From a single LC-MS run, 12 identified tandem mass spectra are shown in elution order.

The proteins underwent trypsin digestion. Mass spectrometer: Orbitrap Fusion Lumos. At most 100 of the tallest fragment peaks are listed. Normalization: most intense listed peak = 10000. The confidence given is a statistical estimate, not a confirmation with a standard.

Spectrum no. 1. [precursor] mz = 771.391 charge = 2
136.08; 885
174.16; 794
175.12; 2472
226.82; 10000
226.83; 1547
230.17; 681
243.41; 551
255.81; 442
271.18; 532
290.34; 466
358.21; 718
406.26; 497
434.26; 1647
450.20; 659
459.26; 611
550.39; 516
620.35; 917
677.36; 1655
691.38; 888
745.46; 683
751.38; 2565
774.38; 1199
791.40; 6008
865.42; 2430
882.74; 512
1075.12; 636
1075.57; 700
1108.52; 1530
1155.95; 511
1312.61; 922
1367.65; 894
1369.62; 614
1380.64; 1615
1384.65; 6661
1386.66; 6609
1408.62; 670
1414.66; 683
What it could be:
1. [TMTpro]-ETTDNPLYER | 99%
Molecular formula: C60[13C]7H105N15[15N]2O24
Backbone bonds with an ion: 5 of 9
Peaks accounted for: {"y1 +R": 175.12, "y5": 677.36, "y6 +N": 791.40, "y9 +TTD": 1108.52, "b1 +[TMTpro]-E": 434.26, "b4 +TTD": 751.38, "b5 +N": 865.42, "b7 +PL": 1075.57, "y3-NH3": 450.20, "y6-NH3": 774.38, "a1": 406.26, "imm Y": 136.08}

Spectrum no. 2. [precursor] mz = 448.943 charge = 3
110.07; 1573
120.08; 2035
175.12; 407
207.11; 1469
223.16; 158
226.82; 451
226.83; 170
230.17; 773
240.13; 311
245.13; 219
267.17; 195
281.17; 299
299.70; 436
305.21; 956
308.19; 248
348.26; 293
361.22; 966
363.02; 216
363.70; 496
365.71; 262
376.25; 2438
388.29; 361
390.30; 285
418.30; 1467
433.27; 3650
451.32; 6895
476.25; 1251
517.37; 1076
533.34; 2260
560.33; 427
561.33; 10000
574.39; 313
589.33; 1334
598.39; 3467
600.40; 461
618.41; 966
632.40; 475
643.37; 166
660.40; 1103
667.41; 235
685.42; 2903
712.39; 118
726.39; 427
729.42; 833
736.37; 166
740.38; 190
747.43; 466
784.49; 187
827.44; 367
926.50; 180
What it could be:
1. [TMTpro]-AGQVSFK[TMTpro] | 99%
Molecular formula: C49[13C]14H103N11[15N]4O16
Backbone bonds with an ion: 6 of 6
Peaks accounted for: {"y1 +K[TMTpro]": 451.32, "y2 +F": 598.39, "y2++": 299.70, "y3 +S": 685.42, "y4 +V": 784.49, "b1 +[TMTpro]-A": 376.25, "b2 +G": 433.27, "b3 +Q": 561.33, "b4 +V": 660.40, "b5 +S": 747.43, "y3-H2O": 667.41, "b4-NH3": 643.37, "b5-H2O": 729.42, "a1": 348.26, "a3": 533.34, "a4": 632.40, "imm F": 120.08, "intact tag": 305.21}
Probable second peptide in the scan: [TMTpro]-LVTHLDVSR [z=3] - y1 175.12, y3 361.22, y4 476.25, b2 517.37, y5 589.33, b3 618.41, y6 726.39, y7 827.44, y8 926.50

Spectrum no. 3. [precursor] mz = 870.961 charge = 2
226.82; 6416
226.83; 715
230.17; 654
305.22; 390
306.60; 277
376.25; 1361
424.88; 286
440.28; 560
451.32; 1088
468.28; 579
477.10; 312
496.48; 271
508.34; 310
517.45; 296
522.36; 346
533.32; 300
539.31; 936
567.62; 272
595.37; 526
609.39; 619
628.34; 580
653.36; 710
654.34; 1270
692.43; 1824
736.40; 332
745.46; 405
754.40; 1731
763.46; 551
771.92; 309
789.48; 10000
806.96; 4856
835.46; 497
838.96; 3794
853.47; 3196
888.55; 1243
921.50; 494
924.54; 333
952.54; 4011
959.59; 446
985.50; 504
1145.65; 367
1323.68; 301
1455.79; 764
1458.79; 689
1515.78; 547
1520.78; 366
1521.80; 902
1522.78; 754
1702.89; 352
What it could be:
1. [TMTpro]-YADM[Oxidation]LAM[Oxidation]SAK[TMTpro] | 90%
Molecular formula: C63[13C]14H127N13[15N]4O23S2
Backbone bonds with an ion: 7 of 9
Peaks accounted for: {"y1 +K[TMTpro]": 451.32, "y2 +A": 522.36, "y3 +S": 609.39, "b1 +[TMTpro]-Y": 468.28, "b2 +A": 539.31, "b3 +D": 654.34, "b6 +M[Oxidation]LA": 985.50, "y5-CH4SO": 763.46, "b6-CH4SO": 921.50, "a1": 440.28, "precursor-CH4SO++": 838.96, "intact tag": 305.22}
Probable second peptide in the scan: [TMTpro]-AYNTVVPPSGK[TMTpro] [z=2] - y2 508.34, y3 595.37, b3 653.36, y4 692.43, b4 754.40, y5 789.48, b5 853.47, y6 888.55, b6 952.54

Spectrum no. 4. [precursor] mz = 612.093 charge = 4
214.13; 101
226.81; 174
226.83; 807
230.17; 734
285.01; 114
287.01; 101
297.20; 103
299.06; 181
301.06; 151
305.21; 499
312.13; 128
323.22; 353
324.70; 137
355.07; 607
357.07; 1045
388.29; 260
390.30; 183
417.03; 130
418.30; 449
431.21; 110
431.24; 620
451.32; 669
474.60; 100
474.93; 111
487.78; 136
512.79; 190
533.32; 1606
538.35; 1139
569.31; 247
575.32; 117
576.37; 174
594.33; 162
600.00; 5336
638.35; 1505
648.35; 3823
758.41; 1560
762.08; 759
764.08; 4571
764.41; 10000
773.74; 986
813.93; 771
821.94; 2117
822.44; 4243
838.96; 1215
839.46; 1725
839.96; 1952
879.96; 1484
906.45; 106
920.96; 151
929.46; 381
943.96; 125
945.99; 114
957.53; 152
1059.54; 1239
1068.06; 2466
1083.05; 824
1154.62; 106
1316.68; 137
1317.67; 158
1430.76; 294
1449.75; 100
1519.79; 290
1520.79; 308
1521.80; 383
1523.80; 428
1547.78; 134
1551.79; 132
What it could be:
1. [TMTpro]-LDDGRIYQRPFGGQSK[TMTpro] | 99%
Molecular formula: C96[13C]14H175N27[15N]4O31
Backbone bonds with an ion: 9 of 15
Peaks accounted for: {"y1 +K[TMTpro]": 451.32, "y2 +S": 538.35, "y7++": 512.79, "y13+++": 600.00, "y14+++ +D": 638.35, "b1 +[TMTpro]-L": 418.30, "b2 +D": 533.32, "b3 +D": 648.35, "b5++ +GR": 431.24, "b6++ +I": 487.78, "b7++ +Y": 569.31, "b9+++ +QR": 474.60, "y3-H2O++": 324.70, "b6-NH3": 957.53, "b14-NH3++": 945.99, "a1": 390.30, "intact tag": 305.21, "b9+++ M+1": 474.93}

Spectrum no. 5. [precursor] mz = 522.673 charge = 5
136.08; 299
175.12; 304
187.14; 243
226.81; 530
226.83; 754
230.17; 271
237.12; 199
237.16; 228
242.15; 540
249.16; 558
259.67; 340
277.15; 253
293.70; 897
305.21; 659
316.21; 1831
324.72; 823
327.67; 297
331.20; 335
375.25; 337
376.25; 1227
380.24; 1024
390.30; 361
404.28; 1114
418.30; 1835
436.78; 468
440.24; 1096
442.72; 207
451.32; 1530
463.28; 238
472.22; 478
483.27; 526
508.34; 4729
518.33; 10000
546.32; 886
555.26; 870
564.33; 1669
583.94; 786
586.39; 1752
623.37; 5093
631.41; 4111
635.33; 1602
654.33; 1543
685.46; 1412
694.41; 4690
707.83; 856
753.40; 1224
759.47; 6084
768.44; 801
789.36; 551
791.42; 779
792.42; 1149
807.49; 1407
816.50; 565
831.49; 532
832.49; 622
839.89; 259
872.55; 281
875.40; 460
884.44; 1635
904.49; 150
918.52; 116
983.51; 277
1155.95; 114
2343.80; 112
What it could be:
1. [TMTpro]-ILDTLATYHEQHRDEPGPGR | 90%
Molecular formula: C107[13C]7H178N32[15N]2O36
Backbone bonds with an ion: 7 of 19
Peaks accounted for: {"y1 +R": 175.12, "y5": 483.27, "y12++": 707.83, "y12+++": 472.22, "y13++ +Y": 789.36, "y14++ +T": 839.89, "y15++ +A": 875.40, "y15+++": 583.94, "b1 +[TMTpro]-I": 418.30, "a1": 390.30, "imm Y": 136.08, "intact tag": 305.21}
Probable second peptide in the scan: [TMTpro]-VNIQIADGK[TMTpro] [z=3] - y1 451.32, y2 508.34, b2 518.33, y3 623.37, b3 631.41, y4 694.41, b4 759.47, y5 807.49, b5 872.55

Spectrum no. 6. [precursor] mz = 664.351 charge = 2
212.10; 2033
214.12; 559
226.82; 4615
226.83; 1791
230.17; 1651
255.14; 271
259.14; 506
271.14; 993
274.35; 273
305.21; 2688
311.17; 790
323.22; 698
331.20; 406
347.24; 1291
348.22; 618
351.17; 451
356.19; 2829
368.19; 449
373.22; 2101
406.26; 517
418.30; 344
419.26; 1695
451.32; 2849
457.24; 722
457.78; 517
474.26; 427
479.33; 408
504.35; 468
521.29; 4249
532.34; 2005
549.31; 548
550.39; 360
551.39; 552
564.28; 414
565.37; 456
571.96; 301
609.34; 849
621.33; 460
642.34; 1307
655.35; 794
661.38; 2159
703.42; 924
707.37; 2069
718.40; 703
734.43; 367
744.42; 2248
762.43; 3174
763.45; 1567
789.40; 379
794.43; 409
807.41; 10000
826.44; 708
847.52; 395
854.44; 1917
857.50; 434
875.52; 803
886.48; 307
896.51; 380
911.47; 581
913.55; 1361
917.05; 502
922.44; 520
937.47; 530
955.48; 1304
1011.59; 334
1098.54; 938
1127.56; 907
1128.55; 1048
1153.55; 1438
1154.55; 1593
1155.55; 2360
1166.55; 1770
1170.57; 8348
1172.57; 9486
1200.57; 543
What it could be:
1. [TMTpro]-TDWFTPTR | 99%
Molecular formula: C55[13C]7H91N13[15N]2O17
Backbone bonds with an ion: 5 of 7
Peaks accounted for: {"y3 +PTR": 373.22, "y4 +T": 474.26, "y5 +F": 621.33, "y5++": 311.17, "y6 +W": 807.41, "y7 +D": 922.44, "b1 +[TMTpro]-T": 406.26, "b2 +D": 521.29, "b3 +W": 707.37, "b4 +F": 854.44, "b5 +T": 955.48, "y2-NH3": 259.14, "y3-NH3": 356.19, "y4-NH3": 457.24, "y6-H2O": 789.40, "b5-H2O": 937.47, "a4": 826.44, "precursor-H2O++": 655.35, "intact tag": 305.21}

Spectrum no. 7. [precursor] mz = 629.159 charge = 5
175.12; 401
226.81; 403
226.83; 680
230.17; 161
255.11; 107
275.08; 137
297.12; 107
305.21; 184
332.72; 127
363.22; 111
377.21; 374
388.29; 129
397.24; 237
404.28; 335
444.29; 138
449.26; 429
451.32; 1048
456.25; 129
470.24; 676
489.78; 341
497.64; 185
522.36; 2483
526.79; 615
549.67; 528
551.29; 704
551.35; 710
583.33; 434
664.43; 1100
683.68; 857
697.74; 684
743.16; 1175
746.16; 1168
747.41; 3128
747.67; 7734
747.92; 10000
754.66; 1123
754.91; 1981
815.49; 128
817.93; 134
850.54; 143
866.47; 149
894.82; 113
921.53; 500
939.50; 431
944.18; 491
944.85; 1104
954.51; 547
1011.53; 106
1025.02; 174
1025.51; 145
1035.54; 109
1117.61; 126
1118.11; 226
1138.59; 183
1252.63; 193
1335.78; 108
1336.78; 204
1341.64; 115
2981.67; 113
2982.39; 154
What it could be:
1. [TMTpro]-RYEGEIIQSDRPGENILLFK[TMTpro]R | 90%
Molecular formula: C128[13C]14H231N35[15N]4O40
Backbone bonds with an ion: 8 of 20
Peaks accounted for: {"y1 +R": 175.12, "y10+++": 497.64, "y11+++ +R": 549.67, "b3++ +[TMTpro]-RYE": 377.21, "b5++ +GE": 470.24, "b6++ +I": 526.79, "b7++ +I": 583.33, "b11+++": 551.29, "b15++": 1025.02, "b15+++": 683.68, "y4-NH3": 850.54, "y11-NH3++": 815.49, "b6-NH3": 1035.54, "b11-NH3++": 817.93, "intact tag": 305.21}

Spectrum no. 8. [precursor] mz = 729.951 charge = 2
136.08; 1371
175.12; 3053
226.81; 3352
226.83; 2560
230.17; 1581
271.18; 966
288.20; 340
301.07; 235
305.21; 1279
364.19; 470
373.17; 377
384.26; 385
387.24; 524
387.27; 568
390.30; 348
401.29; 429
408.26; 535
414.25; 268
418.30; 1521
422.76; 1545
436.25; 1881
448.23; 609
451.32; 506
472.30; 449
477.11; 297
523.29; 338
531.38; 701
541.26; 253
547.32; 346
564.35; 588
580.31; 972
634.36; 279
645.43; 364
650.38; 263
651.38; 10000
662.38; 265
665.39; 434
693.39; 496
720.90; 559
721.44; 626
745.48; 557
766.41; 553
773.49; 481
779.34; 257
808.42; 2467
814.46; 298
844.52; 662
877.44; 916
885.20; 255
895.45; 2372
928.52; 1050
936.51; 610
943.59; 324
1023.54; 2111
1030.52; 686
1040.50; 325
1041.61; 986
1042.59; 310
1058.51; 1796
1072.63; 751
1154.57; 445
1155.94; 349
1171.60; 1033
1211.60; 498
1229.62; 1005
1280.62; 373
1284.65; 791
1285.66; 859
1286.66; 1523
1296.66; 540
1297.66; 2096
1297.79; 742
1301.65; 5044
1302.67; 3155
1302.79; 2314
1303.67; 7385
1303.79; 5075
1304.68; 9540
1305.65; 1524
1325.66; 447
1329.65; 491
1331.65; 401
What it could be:
1. [TMTpro]-LINQAVEIVR | 85%
Molecular formula: C59[13C]7H116N16[15N]2O18
Backbone bonds with an ion: 8 of 9
Peaks accounted for: {"y1 +R": 175.12, "y3 +IV": 387.27, "y8": 928.52, "y9 +I": 1041.61, "b1 +[TMTpro]-L": 418.30, "b2 +I": 531.38, "b3 +N": 645.43, "b4 +Q": 773.49, "b5 +A": 844.52, "b6 +V": 943.59, "b7 +E": 1072.63, "a1": 390.30, "precursor-NH3++": 721.44, "intact tag": 305.21}

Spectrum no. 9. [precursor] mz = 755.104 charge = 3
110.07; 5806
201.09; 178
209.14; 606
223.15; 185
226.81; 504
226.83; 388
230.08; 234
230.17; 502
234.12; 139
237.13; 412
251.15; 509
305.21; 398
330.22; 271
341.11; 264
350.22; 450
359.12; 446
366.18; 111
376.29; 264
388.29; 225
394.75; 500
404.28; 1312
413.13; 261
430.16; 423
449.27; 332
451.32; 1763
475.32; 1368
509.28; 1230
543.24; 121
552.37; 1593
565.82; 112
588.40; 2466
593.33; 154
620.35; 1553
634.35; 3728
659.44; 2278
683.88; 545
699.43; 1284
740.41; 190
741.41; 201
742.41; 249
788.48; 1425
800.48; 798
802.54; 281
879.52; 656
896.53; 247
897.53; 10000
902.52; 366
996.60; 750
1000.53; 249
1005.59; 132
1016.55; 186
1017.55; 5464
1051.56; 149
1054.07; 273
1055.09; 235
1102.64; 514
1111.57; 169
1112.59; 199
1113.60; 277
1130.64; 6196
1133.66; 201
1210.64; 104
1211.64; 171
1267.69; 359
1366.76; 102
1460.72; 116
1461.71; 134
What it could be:
1. [TMTpro]-VALAENDLHVPTFTK[TMTpro] | 99%
Molecular formula: C91[13C]14H169N21[15N]4O29
Backbone bonds with an ion: 14 of 14
Peaks accounted for: {"y1 +K[TMTpro]": 451.32, "y2 +T": 552.37, "y3 +F": 699.43, "y3++": 350.22, "y4 +T": 800.48, "y5 +P": 897.53, "y5++": 449.27, "y6 +V": 996.60, "y7 +H": 1133.66, "b1 +[TMTpro]-V": 404.28, "b2 +A": 475.32, "b3 +L": 588.40, "b4 +A": 659.44, "b5 +E": 788.48, "b6 +N": 902.52, "b7 +D": 1017.55, "b8 +L": 1130.64, "b9 +H": 1267.69, "b9++": 634.35, "b10 +V": 1366.76, "b10++": 683.88, "y5-H2O": 879.52, "b7-NH3": 1000.53, "a1": 376.29, "a8": 1102.64, "int. AE": 201.09, "int. HV-CO": 209.14, "int. LH-CO": 223.15, "int. ND": 230.08, "int. HV": 237.13, "int. LH": 251.15, "int. END-H2O": 341.11, "int. END": 359.12, "int. DLH": 366.18, "int. AEND": 430.16, "imm H": 110.07, "intact tag": 305.21}

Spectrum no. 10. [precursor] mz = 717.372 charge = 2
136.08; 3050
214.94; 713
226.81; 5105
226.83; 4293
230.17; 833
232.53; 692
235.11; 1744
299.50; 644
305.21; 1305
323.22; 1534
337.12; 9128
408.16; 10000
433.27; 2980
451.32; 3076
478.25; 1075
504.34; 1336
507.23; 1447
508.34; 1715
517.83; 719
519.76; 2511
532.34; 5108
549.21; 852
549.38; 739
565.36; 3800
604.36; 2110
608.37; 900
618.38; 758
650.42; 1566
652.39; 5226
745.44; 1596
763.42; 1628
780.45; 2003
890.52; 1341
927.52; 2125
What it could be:
1. [Acetyl]-MYAVFQSGGK[TMTpro] | 99%
Molecular formula: C59[13C]7H101N13[15N]2O18S
Backbone bonds with an ion: 8 of 9
Peaks accounted for: {"y1 +K[TMTpro]": 451.32, "y2 +G": 508.34, "y3 +G": 565.36, "y4 +S": 652.39, "y5 +Q": 780.45, "y6 +F": 927.52, "b2 +[Acetyl]-MY": 337.12, "b3 +A": 408.16, "b4 +V": 507.23, "y5-NH3": 763.42, "int. YA": 235.11, "imm Y": 136.08, "intact tag": 305.21}

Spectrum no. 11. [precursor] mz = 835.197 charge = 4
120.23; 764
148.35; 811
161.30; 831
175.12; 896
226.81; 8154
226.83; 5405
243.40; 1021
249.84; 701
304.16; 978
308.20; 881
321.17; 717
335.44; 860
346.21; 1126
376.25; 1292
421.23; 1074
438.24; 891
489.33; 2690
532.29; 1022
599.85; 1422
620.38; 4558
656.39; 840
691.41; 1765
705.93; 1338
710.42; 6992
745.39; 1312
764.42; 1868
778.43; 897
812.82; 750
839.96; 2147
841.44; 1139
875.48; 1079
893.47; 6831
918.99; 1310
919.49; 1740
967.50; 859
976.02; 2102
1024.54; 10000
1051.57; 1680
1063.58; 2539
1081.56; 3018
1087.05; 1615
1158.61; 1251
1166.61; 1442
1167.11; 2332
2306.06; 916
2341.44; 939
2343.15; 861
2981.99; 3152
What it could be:
1. [TMTpro]-AIMASDLGLNPNSAGSDIRVPLPPLTEER | 99%
Molecular formula: C138[13C]7H242N38[15N]2O47S
Backbone bonds with an ion: 18 of 28
Peaks accounted for: {"y1 +R": 175.12, "y2 +E": 304.16, "y7": 841.44, "y7++": 421.23, "y9 +PL": 1051.57, "y12++ +IRV": 710.42, "y15++ +GSD": 839.96, "y16++ +A": 875.48, "y17++ +S": 918.99, "y18++ +N": 976.02, "y19++ +P": 1024.54, "y20++ +N": 1081.56, "y22++ +GL": 1166.61, "b1 +[TMTpro]-A": 376.25, "b2 +I": 489.33, "b3 +M": 620.38, "b4 +A": 691.41, "b6 +SD": 893.47, "b8 +LG": 1063.58, "y18-NH3++": 967.50, "y17++ M+1": 919.49, "y22++ M+1": 1167.11}

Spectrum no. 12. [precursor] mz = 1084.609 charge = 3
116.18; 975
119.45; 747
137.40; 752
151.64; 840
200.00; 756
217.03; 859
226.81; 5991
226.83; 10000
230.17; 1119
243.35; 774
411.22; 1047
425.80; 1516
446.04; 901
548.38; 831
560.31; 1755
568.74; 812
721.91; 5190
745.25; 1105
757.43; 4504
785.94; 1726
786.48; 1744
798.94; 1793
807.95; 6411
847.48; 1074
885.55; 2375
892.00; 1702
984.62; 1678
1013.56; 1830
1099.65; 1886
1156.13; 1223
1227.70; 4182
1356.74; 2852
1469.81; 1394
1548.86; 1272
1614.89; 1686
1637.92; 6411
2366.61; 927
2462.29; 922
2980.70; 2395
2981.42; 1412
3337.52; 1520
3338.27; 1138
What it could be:
1. [TMTpro]-IK[TMTpro]GFSGEDATPALEGADVVLISAGVAR | 90%
Molecular formula: C132[13C]14H241N33[15N]4O45
Backbone bonds with an ion: 12 of 26
Peaks accounted for: {"y6": 560.31, "y8 +LI": 786.48, "y9 +V": 885.55, "y10 +V": 984.62, "y11 +D": 1099.65, "y13 +GA": 1227.70, "y14 +E": 1356.74, "y17 +PAL": 1637.92, "b2++ +[TMTpro]-IK[TMTpro]": 425.80, "b8++": 721.91, "b9++ +A": 757.43, "b10 +T": 1614.89, "b10++": 807.95, "b12++ +PA": 892.00, "b10-H2O++": 798.94, "b11-H2O++": 847.48, "int. PALE": 411.22}